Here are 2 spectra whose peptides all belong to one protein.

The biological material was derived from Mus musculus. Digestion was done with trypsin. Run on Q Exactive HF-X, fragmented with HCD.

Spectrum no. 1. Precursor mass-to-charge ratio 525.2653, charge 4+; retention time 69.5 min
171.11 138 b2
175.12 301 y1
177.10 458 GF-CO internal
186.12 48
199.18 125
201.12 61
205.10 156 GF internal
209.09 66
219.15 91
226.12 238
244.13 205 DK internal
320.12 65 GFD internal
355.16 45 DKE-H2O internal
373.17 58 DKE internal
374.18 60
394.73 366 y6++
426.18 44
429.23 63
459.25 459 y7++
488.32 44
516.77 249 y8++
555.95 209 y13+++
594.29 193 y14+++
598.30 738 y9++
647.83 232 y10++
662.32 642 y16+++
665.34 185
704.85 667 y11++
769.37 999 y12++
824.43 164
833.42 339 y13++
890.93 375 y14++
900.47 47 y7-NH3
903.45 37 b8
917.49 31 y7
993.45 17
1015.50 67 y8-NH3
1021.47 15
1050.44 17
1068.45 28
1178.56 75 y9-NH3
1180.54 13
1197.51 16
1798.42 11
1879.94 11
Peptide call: LGFDKENVYDELRQCIR, probability 0.99

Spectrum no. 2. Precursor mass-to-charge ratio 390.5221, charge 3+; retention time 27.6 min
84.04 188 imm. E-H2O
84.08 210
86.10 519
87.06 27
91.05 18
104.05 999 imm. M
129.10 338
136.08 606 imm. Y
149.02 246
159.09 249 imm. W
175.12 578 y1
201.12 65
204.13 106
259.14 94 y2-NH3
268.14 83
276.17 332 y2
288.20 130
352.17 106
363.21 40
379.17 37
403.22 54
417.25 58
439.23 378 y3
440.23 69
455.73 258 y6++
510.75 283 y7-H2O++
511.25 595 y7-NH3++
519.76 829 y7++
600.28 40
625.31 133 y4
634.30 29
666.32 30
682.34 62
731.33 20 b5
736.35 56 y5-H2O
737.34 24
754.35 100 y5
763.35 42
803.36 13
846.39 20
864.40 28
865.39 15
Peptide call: MQREWYTR, probability 0.99

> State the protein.
SWI/SNF-related matrix-associated actin-dependent regulator of chromatin subfamily A member 5 (Smarca5, Q91ZW3).

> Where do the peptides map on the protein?
MQREWYTR (418-425), LGFDKENVYDELRQCIR (961-977).

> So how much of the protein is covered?
Sequence coverage: 25/1051 residues, 2%.